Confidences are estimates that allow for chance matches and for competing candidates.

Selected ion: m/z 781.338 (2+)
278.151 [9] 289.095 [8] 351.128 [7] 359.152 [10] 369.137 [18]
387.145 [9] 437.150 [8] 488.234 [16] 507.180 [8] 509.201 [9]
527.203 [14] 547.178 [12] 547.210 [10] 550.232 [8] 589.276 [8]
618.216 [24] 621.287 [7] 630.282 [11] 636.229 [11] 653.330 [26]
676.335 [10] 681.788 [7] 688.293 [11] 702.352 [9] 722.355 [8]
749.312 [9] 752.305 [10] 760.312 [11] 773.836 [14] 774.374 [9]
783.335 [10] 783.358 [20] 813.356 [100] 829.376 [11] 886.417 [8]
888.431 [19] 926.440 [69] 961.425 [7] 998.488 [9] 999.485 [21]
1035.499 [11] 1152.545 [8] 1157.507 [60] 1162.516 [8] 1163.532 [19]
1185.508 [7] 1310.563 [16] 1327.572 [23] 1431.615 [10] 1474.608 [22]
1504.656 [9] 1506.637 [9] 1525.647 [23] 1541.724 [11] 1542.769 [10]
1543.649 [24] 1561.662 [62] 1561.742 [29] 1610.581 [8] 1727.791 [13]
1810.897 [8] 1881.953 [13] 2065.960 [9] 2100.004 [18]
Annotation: 278.151 [y2 +MK] | 653.330 [y5 +EFV] | 813.356 [y6 +C(cam)] | 926.440 [y7 +I] | 1157.507 [y9 +C(cam)A] | 636.229 [b6] | 749.312 [b7 +I] | 1327.572 [y11-H2O] | 387.145 [b4-H2O] | 547.178 [b5-H2O] | 618.216 [b6-H2O] | 1561.662 [precursor] | 550.232 [internal IC(cam)EF]
Putative peptide: ESSTC(cam)AIC(cam)EFVMK - probable
Mods: carbamidomethylation on C5 and carbamidomethylation on C8
Elemental formula: C64H104N16O23S3
Matched intensity: 41%
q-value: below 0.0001
Neutral mass: 1560.661 Da
Order taken from the database: E1-T4, C5-A6, E9-V11, M12-K13

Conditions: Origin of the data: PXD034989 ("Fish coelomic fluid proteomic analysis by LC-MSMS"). The protease here was trypsin. Spectra from timsTOF Pro.